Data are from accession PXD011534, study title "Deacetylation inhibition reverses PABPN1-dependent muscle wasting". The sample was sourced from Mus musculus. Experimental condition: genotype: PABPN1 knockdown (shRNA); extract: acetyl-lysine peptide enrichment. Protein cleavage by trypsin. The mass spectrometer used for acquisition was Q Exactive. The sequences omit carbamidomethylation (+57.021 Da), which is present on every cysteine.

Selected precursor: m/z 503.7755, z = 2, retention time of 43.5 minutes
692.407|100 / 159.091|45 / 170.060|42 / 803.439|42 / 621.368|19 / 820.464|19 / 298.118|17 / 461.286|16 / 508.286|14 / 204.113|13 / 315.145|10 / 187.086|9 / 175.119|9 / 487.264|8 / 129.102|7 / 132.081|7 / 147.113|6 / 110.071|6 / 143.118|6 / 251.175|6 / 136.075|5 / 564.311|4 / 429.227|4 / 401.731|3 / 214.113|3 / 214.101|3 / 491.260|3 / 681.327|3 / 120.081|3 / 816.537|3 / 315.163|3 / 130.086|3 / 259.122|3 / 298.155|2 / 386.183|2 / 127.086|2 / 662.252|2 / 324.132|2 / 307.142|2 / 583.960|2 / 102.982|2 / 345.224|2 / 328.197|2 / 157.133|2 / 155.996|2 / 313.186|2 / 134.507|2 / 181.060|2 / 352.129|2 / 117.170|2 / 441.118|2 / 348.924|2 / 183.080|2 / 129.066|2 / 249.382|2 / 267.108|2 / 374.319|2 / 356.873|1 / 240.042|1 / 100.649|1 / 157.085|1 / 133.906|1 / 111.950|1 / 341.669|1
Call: WQAIYK[+42.0106]R [near certain, 99%]
Chemical formula: C48H71N13O11
Calculated monoisotopic mass: 1005.5396 Da
Intensity explained: 60%
Backbone bonds with an ion: 6 of 6
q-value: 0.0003
Neutral mass: 1005.536 Da
Order not shown by the fragments: none
Fragment annotation: {"y1": 175.119, "y2": 345.224, "y3": 508.286, "y4": 621.368, "y5": 692.407, "y6": 820.464, "b2": 315.145, "b3": 386.183, "y2-NH3": 328.197, "y3-NH3": 491.260, "y6-NH3": 803.439, "b2-NH3": 298.118, "internal-QAI": 313.186, "Imm-Y": 136.075, "Imm-K(ac)": 143.118, "Imm-W": 159.091}